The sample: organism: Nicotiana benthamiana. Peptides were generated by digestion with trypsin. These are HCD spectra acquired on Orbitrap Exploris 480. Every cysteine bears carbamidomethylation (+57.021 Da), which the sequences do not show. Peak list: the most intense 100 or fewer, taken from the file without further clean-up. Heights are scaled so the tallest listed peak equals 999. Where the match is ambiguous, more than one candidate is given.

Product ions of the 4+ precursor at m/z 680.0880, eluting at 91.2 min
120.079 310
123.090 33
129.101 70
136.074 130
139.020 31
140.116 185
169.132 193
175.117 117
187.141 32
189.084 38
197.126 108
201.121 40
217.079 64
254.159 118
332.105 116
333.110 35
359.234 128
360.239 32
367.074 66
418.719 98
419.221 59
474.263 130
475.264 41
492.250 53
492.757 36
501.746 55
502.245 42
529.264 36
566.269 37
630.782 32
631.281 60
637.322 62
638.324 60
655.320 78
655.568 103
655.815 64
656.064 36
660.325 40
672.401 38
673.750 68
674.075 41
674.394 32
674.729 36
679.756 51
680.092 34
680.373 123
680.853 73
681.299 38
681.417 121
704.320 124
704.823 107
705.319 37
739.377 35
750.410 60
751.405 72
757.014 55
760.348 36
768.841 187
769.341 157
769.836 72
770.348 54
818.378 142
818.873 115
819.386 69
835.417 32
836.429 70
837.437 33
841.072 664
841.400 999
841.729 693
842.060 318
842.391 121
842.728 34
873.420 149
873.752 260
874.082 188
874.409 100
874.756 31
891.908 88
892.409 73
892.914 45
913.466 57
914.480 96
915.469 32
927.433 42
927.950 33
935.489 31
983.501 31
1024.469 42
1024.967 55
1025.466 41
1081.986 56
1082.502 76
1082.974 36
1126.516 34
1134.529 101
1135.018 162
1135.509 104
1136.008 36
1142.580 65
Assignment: VPPRPPGYAFVEFEEARDADDAIR
Confidence: 0.99
Mods: none; Mass error: -0.6 ppm; Share of listed intensity explained: 62%; Measured neutral mass: 2716.323 Da; Stretches of unproven order: P3-R4, P5-Y8, A16-D18, A19-D20, A22-I23
Identified fragments:
ion	m/z
y22^3+ iso1	841.400
y22^3+ iso2	841.729
y22^3+	841.072
y22^3+ iso3	842.060
Imm-F	120.079
y23^3+ iso1	873.752
a2	169.132
y23^3+ iso2	874.082
y13^2+	768.841
y13^2+ iso1	769.341
y23^3+	873.420
y14^2+	818.378
y4	474.263
Imm-Y	136.074
y3	359.234
y12^2+	704.320
internal PR	254.159
y1	175.117
y14^2+ iso1	818.873
b2	197.126
y12^2+ iso1	704.823
y20^2+	1134.529
y23^3+ iso3	874.409
y15^2+	891.908
y15^2+ iso1	892.409
y13^2+ iso2	769.836
y9^2+	501.746
y15^2+ iso2	892.914
y9^2+ iso1	502.245
y16^2+	927.433
y4 iso1	475.264
y6	660.325
y12^2+ iso2	705.319
y10^2+	566.269
y11^2+	630.782
y3 iso1	360.239
b9	935.489